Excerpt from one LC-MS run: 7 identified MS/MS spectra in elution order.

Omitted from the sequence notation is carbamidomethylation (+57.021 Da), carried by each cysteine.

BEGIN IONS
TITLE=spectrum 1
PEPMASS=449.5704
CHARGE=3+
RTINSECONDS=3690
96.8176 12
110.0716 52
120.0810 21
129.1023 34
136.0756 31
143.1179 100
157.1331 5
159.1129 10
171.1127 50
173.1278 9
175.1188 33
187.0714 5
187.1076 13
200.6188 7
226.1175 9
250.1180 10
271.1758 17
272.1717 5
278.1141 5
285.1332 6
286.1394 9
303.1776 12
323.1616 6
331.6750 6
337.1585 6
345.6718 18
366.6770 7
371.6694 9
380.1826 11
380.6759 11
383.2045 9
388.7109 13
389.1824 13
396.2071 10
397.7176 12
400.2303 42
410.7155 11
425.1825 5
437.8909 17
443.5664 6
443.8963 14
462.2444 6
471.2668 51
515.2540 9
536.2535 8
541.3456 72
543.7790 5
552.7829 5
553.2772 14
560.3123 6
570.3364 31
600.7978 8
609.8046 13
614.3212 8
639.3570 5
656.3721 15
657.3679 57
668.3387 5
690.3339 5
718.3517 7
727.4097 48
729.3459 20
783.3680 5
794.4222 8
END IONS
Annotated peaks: 175.1188 -> y1 +R | 303.1776 -> y2 +Q | 400.2303 -> y3 +P | 200.6188 -> y3^2 | 471.2668 -> y4 +A | 570.3364 -> y5 +V | 657.3679 -> y6 +S | 794.4222 -> y7 +H | 397.7176 -> y7^2 | 552.7829 -> y9^2 +YF | 609.8046 -> y10^2 +N | 553.2772 -> b4 | 690.3339 -> b5 +H | 345.6718 -> b5^2 | 383.2045 -> y3-17 | 639.3570 -> y6-18 | 388.7109 -> y7-18^2 | 462.2444 -> y8-18^2 | 543.7790 -> y9-18^2 | 600.7978 -> y10-18^2 | 226.1175 -> b2-17 | 536.2535 -> b4-17 | 337.1585 -> b5-17^2 | 380.1826 -> b6-18^2 | 380.6759 -> b6-17^2 | 443.5664 -> precursor-18^3 | 443.8963 -> precursor-17^3 | 143.1179 -> internal VA-28 | 159.1129 -> internal SV-28 | 171.1127 -> internal VA | 187.1076 -> internal SV | 250.1180 -> internal NY-28 | 278.1141 -> internal NY | 285.1332 -> internal FH | 425.1825 -> internal NYF | 110.0716 -> immonium H | 120.0810 -> immonium F | 136.0756 -> immonium Y
Proposed sequence: KNYFHSVAPQR
Confidence in the match: 0.99

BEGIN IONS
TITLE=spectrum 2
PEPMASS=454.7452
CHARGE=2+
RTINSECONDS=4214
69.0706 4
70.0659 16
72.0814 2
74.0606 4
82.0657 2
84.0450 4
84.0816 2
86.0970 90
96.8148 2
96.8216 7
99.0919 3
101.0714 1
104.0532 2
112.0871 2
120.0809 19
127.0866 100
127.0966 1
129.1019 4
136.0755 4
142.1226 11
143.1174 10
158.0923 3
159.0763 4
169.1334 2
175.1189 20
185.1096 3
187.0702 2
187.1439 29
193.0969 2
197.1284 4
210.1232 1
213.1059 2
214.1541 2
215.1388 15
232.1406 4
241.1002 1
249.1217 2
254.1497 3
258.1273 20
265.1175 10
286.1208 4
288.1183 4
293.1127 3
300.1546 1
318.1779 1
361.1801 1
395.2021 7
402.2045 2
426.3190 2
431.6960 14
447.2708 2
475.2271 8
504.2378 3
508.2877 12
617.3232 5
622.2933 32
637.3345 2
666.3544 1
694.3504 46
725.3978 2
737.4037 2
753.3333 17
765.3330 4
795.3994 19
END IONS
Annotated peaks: 175.1189 -> y1 +R | 232.1406 -> y2 +G | 395.2021 -> y3 +Y | 508.2877 -> y4 +L | 637.3345 -> y5 +E | 694.3504 -> y6 +G | 795.3994 -> y7 +T | 215.1388 -> b2 +IT | 158.0923 -> y1-17 | 197.1284 -> b2-18 | 254.1497 -> b3-18 | 187.1439 -> a2 | 159.0763 -> internal TG | 187.0702 -> internal GE | 288.1183 -> internal TGE | 300.1546 -> internal GEL | 74.0606 -> immonium T | 84.0450 -> immonium E-18 | 86.0970 -> immonium L/I | 112.0871 -> immonium R-17 | 136.0755 -> immonium Y
Proposed sequence: ITGELYGR
Confidence in the match: 0.99

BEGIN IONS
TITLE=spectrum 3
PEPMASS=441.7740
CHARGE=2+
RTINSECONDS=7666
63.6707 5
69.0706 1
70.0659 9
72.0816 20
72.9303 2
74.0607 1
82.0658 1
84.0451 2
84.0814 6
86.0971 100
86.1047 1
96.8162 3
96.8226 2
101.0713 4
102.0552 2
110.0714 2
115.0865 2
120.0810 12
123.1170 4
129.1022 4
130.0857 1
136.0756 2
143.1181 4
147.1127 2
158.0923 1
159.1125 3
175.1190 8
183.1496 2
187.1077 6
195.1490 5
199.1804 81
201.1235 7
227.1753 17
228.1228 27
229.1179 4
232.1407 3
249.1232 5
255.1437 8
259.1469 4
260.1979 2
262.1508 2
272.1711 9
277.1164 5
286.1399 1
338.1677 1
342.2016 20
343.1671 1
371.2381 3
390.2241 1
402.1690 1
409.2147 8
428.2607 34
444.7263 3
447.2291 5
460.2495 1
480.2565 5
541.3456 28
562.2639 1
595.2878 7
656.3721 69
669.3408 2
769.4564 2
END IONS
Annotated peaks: 175.1190 -> y1 +R | 272.1711 -> y2 +P | 371.2381 -> y3 +V | 428.2607 -> y4 +G | 541.3456 -> y5 +I | 656.3721 -> y6 +D | 769.4564 -> y7 +I | 227.1753 -> b2 +LI | 342.2016 -> b3 +D | 158.0923 -> y1-17 | 255.1437 -> y2-17 | 199.1804 -> a2 | 201.1235 -> internal ID-28 | 229.1179 -> internal ID | 286.1399 -> internal DIG | 70.0659 -> immonium P | 72.0816 -> immonium V | 86.0971 -> immonium L/I
Proposed sequence: LIDIGVPR
Confidence in the match: 0.99

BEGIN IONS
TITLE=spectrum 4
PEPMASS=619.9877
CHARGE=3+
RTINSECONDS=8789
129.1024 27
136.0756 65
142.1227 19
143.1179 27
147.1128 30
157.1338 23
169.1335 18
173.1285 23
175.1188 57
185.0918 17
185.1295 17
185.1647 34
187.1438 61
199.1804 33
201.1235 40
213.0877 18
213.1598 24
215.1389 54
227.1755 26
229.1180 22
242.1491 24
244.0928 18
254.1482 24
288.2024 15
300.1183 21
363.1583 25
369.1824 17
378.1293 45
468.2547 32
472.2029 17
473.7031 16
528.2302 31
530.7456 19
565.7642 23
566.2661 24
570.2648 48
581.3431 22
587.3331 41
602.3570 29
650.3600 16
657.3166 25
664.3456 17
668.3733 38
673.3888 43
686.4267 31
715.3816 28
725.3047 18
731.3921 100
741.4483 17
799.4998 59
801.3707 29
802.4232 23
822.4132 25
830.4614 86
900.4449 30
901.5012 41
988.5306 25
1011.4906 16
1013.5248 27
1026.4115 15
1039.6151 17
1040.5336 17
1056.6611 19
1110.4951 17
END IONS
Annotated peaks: 147.1128 -> y1 +K | 602.3570 -> y5 | 731.3921 -> y6 +E | 830.4614 -> y7 +V | 901.5012 -> y8 +A | 988.5306 -> y9 +S | 822.4132 -> y15^2 | 215.1389 -> b2 +LT | 129.1024 -> y1-18 | 664.3456 -> y12-17^2 | 187.1438 -> a2 | 300.1183 -> internal PDS | 472.2029 -> internal VEDQ | 528.2302 -> internal PDSID
Proposed sequence: LTPDSIDQSAVEDQVIK
Confidence in the match: 0.90

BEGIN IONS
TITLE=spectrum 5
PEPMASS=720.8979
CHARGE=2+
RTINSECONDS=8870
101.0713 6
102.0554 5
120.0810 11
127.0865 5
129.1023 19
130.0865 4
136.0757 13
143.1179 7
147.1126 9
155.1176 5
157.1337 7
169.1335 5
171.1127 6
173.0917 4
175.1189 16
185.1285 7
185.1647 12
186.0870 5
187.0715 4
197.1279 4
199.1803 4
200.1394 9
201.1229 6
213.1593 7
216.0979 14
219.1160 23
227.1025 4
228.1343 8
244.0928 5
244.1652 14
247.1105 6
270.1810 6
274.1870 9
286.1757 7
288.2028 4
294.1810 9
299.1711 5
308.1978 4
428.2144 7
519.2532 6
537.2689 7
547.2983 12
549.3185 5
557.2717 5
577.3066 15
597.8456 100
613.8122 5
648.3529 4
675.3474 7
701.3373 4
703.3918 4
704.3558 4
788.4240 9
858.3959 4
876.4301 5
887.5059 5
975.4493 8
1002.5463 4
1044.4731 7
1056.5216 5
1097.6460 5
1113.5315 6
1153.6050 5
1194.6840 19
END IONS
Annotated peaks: 175.1189 -> y1 +R | 274.1870 -> y2 +V | 675.3474 -> y6 | 788.4240 -> y7 +I | 549.3185 -> y10^2 +PLV | 1194.6840 -> y11 +P | 597.8456 -> y11^2 | 247.1105 -> b2 +M[Oxidation]V | 219.1160 -> a2 | 294.1810 -> internal VPP | 308.1978 -> internal PPL | 102.0554 -> immonium E
Proposed sequence: M[Oxidation]VPPLVISANEVR
Confidence in the match: 0.99

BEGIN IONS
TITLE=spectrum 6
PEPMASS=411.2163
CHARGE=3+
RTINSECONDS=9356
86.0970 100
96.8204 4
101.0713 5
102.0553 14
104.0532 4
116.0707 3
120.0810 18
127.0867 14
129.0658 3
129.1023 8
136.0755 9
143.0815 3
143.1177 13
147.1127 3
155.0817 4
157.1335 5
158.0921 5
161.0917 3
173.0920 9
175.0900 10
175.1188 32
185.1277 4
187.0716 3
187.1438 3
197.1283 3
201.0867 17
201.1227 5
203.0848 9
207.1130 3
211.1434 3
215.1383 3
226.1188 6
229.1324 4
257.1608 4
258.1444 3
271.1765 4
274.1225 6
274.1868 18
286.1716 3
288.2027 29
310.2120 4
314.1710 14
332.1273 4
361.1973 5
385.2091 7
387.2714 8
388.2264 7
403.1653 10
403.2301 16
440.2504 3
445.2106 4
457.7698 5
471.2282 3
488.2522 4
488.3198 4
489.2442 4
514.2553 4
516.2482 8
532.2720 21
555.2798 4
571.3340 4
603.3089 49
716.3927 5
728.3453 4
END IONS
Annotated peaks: 175.1188 -> y1 +R | 274.1868 -> y2 +V | 403.2301 -> y3 +E | 532.2720 -> y4 +E | 603.3089 -> y5 +A | 716.3927 -> y6 +I | 203.0848 -> b2 +AM | 274.1225 -> b3 +A | 403.1653 -> b4 +E | 516.2482 -> b5 +L | 158.0921 -> y1-17 | 257.1608 -> y2-17 | 175.0900 -> a2 | 488.2522 -> a5 | 157.1335 -> internal IA-28 | 173.0920 -> internal AE-28 | 185.1277 -> internal IA | 201.0867 -> internal AE | 314.1710 -> internal AEL | 332.1273 -> internal MAE | 445.2106 -> internal MAEL | 86.0970 -> immonium L/I | 102.0553 -> immonium E | 104.0532 -> immonium M
Proposed sequence: AMAELIAEEVR
Confidence in the match: 0.99

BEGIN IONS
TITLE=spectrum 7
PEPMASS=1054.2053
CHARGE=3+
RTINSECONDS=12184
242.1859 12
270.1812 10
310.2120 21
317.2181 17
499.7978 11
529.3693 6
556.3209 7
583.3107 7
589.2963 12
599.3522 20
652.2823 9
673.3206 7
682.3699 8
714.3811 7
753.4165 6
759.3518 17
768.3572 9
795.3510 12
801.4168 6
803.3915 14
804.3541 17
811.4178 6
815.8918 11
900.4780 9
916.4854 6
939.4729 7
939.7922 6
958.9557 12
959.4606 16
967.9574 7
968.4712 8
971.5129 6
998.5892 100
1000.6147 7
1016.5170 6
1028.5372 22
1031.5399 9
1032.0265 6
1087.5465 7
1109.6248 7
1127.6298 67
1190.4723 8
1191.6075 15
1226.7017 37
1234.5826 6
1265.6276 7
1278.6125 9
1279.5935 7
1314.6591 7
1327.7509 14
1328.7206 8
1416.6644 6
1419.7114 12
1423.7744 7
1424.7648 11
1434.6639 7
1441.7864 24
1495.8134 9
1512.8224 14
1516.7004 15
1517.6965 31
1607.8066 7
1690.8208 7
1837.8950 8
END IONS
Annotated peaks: 317.2181 -> y3 +AVK | 529.3693 -> y5 +LV | 998.5892 -> y10 | 499.7978 -> y10^2 | 1127.6298 -> y11 +E | 1226.7017 -> y12 +V | 1327.7509 -> y13 +T | 1441.7864 -> y14 +N | 1512.8224 -> y15 +A | 556.3209 -> b5 | 801.4168 -> b8 +SGT | 1016.5170 -> b11 +GSA | 1087.5465 -> b12 +A | 1234.5826 -> b13 +M[Oxidation] | 1434.6639 -> b15 +EA | 1109.6248 -> y11-18 | 1423.7744 -> y14-18 | 1424.7648 -> y14-17 | 1495.8134 -> y15-17 | 1028.5372 -> y20-18^2 | 310.2120 -> b3-18 | 1416.6644 -> b15-18 | 1517.6965 -> b16-18 | 270.1812 -> internal VAV | 583.3107 -> internal PGDTVL
Proposed sequence: LTLPMSGTGSAAM[Oxidation]EATLANTVEPGDTVLVAVK
Confidence in the match: 0.90

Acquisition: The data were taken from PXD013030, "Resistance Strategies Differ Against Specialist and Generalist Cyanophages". Recorded for this sample: organism: Synechococcus; treatment: uninfected. Proteins were proteolysed with trypsin. Acquired on Q Exactive with HCD.